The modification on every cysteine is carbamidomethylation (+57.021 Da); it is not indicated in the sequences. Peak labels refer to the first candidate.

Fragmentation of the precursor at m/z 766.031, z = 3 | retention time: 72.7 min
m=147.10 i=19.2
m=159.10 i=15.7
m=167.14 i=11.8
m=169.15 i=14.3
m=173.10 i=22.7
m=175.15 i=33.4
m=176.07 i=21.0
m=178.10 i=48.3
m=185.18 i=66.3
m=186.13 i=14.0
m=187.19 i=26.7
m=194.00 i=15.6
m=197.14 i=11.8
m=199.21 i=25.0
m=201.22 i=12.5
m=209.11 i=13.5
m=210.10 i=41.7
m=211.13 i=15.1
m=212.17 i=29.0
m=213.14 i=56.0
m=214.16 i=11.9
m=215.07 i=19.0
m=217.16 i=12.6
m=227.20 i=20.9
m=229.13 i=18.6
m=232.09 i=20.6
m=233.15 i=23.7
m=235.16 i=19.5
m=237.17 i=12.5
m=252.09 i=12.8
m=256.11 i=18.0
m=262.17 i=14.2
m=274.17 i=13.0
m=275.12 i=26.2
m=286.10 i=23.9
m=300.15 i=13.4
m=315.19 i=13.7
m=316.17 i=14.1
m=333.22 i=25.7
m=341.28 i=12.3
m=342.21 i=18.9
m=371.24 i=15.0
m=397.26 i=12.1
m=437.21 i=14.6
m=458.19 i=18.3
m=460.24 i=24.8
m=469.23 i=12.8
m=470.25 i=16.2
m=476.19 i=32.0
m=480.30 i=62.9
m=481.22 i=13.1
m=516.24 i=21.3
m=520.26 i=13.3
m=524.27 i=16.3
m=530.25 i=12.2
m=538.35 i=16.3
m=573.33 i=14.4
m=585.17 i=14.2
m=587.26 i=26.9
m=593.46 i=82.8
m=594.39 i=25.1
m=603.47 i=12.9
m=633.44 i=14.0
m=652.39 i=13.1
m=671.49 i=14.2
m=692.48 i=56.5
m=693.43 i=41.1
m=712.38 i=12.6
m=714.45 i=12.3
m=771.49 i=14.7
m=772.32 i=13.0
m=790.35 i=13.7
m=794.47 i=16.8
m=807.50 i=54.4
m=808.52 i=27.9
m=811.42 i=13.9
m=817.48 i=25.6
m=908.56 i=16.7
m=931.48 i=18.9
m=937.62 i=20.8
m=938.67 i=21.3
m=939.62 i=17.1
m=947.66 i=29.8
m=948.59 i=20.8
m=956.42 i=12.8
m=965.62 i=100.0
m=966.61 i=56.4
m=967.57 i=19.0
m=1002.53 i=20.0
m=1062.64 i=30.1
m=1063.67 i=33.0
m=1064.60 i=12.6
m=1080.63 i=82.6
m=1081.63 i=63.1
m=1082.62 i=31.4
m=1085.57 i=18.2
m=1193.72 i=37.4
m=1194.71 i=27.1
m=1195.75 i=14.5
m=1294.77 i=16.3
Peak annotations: no assignments
Assignment: no confident match
Observed mass: 2295.071 Da

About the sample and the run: Digestion: trypsin. The technique used to fragment the peptides was HCD. Expect fragment mass errors of up to 0.5 m/z.